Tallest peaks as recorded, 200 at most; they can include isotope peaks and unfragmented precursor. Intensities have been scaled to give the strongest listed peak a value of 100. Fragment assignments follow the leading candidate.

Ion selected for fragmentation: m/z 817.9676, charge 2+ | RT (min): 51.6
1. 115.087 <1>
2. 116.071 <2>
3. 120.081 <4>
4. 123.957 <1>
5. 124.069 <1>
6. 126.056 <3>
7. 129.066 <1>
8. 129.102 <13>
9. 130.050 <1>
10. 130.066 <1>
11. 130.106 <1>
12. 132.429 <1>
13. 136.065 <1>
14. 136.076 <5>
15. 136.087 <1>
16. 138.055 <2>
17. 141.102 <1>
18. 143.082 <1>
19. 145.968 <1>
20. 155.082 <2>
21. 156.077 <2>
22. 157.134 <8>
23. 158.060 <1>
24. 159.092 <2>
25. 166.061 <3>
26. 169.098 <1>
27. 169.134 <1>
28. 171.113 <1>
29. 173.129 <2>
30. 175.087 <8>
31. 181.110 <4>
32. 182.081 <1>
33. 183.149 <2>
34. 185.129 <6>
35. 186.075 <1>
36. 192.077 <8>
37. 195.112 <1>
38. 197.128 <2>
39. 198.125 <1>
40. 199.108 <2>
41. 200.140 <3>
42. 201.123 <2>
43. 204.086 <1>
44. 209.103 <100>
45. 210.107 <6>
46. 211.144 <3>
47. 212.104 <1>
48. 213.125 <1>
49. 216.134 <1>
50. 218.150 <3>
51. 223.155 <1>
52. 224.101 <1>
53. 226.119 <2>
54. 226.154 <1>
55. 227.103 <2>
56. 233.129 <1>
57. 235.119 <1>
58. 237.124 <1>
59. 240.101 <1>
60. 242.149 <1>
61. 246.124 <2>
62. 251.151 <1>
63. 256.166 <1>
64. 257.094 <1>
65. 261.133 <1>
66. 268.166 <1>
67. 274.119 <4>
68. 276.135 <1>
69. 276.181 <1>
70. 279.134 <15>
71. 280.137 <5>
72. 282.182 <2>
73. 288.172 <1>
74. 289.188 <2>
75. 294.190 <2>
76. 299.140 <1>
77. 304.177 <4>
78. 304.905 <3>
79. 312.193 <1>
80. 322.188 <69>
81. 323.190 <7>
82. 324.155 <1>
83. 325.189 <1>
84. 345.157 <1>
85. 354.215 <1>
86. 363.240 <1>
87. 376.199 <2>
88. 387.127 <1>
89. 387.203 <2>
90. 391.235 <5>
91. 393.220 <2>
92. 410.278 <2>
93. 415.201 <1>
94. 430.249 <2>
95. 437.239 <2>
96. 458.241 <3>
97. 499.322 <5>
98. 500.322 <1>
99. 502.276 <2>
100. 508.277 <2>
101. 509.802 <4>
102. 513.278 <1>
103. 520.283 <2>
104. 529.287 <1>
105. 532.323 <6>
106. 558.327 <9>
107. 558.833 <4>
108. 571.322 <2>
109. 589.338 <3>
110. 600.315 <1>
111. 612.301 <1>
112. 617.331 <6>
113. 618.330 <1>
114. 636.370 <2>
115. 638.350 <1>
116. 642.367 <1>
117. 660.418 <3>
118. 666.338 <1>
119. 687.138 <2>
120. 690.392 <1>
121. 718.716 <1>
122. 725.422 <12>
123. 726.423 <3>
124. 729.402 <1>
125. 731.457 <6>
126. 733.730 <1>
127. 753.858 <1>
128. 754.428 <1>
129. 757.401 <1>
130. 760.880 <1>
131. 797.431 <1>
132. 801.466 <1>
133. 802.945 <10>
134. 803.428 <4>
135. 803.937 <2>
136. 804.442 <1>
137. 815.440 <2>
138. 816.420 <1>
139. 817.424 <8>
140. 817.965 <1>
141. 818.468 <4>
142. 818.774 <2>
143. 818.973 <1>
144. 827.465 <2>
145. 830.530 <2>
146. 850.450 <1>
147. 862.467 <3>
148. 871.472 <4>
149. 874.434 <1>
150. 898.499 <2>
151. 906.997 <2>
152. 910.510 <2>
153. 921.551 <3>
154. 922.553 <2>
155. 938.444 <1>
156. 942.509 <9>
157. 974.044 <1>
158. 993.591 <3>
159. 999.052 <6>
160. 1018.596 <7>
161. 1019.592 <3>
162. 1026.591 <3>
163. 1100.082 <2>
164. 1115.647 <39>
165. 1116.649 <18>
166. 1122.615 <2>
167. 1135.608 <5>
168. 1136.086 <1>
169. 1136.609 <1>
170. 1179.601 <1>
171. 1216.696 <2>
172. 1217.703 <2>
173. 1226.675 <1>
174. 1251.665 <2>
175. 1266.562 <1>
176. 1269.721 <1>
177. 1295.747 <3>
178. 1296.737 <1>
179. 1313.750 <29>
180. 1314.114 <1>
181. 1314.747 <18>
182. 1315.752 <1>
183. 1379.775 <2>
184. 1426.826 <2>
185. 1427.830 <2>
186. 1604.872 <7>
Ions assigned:
m/z 218.150: y(2)
m/z 289.188: y(3)
m/z 499.322: y(5)
m/z 725.422: y(7)
m/z 921.551: y(9)
m/z 1018.596: y(10)
m/z 509.802: y(10)^2
m/z 1115.647: y(11)
m/z 558.327: y(11)^2
m/z 1216.696: y(12)
m/z 1313.750: y(13)
m/z 1426.826: y(14)
m/z 209.103: b(2)
m/z 322.188: b(3)
m/z 520.283: b(5)
m/z 617.331: b(6)
m/z 910.510: b(9)
m/z 200.140: y(2)-H2O
m/z 201.123: y(2)-NH3
m/z 1295.747: y(13)-H2O
m/z 304.177: b(3)-H2O
m/z 502.276: b(5)-H2O
m/z 181.110: a(2)
m/z 294.190: a(3)
m/z 817.965: p^2
m/z 157.134: internal IA-CO
m/z 169.134: internal PV-CO
m/z 171.113: internal PT-CO
m/z 183.149: internal IP-CO
m/z 185.129: internal IA
m/z 195.112: internal PP
m/z 197.128: internal PV
m/z 199.108: internal PT
m/z 211.144: internal IP
m/z 223.155: internal HI-CO
m/z 227.103: internal PE
m/z 251.151: internal HI
m/z 282.182: internal PIA
m/z 312.193: internal IPT
m/z 324.155: internal PEP
m/z 391.235: internal PPPV
m/z 410.278: internal PIAK
m/z 437.239: internal PEPI
m/z 508.277: internal PEPIA
m/z 589.338: internal PTPPPV
m/z 636.370: internal PEPIAK
m/z 210.107: b(2) isotope
m/z 323.190: b(3) isotope
m/z 500.322: y(5) isotope
m/z 558.833: y(11)^2 isotope
m/z 618.330: b(6) isotope
m/z 726.423: y(7) isotope
m/z 922.553: y(9) isotope
m/z 1019.592: y(10) isotope
m/z 1116.649: y(11) isotope
m/z 1217.703: y(12) isotope
m/z 1314.747: y(13) isotope
m/z 1315.752: y(13) 2nd isotope
m/z 1427.830: y(14) isotope
Possible peptides:
1) AHIPTPPPVPEPIAKA (confident)
Formula: C77H123N19O20
Error: +0.9 ppm
Bonds covered: 10 of 15
Taxon: Hermetia illucens
Stretches of unproven order: A1-H2, P8-V9, P10-E11, P12-I13, K15-A16

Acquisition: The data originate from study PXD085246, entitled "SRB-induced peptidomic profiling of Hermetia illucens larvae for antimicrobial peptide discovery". The sample derives from Hermetia illucens. The sample: material: whole larvae; time: fifth-instar larvae, 24 h after challenge; treatment: untreated control; extract: 8 M urea lysate, ultrafiltration filtrate (peptides). The peptides went into the measurement without being digested by a protease. Fragment spectra were generated by HCD and measured on Q Exactive HF-X.